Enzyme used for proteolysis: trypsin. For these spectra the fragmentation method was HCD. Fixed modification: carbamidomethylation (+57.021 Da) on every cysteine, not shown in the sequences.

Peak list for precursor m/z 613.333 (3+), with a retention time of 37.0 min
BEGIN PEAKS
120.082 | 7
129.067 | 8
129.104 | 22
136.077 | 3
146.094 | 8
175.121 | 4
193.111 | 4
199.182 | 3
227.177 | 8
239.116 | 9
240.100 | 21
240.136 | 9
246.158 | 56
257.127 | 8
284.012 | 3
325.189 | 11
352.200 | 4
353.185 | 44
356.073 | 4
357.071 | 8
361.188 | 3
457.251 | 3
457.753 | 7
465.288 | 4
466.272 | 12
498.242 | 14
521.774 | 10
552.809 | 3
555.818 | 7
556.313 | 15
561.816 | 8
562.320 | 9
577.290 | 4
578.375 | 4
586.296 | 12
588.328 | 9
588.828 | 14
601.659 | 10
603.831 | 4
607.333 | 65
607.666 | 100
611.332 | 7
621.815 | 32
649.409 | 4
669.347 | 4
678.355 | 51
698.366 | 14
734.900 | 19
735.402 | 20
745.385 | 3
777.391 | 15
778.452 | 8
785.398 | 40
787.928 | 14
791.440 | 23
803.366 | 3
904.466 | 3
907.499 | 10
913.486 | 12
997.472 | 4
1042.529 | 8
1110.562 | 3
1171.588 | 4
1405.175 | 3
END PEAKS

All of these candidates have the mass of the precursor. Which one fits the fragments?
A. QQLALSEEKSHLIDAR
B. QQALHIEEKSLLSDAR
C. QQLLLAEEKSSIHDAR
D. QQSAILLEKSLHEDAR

QQLLLAEEKSSIHDAR, choice C. Matched b and y ions by option: 6 for A, 5 for B, 18 for C and 5 for D.

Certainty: 99%
Fragment annotation: y1 at 175.121; y2 at 246.158; y3 at 361.188; y4 at 498.242; y5 at 611.332; y6 at 698.366; y7 at 785.398; y8 at 913.486; y8++ at 457.251; y9 at 1042.529; y9++ at 521.774; y10 at 1171.588; y10++ at 586.296; y11++ at 621.815; y12++ at 678.355; y13++ at 734.900; y14++ at 791.440; b2 at 257.127; y10-H2O++ at 577.290; y12-H2O++ at 669.347; b2-H2O at 239.116; b2-NH3 at 240.100; b3-H2O at 352.200; b3-NH3 at 353.185; b4-H2O at 465.288; b4-NH3 at 466.272; b5-H2O at 578.375; b6-H2O at 649.409; b7-H2O at 778.452; b8-H2O at 907.499; b10-H2O++ at 561.816; b14-H2O++ at 787.928; parent-H2O+++ at 607.333; parent-NH3+++ at 607.666; LL-CO internal at 199.182; LL internal at 227.177; b10-H2O++ 13C at 562.320; y13++ 13C at 735.402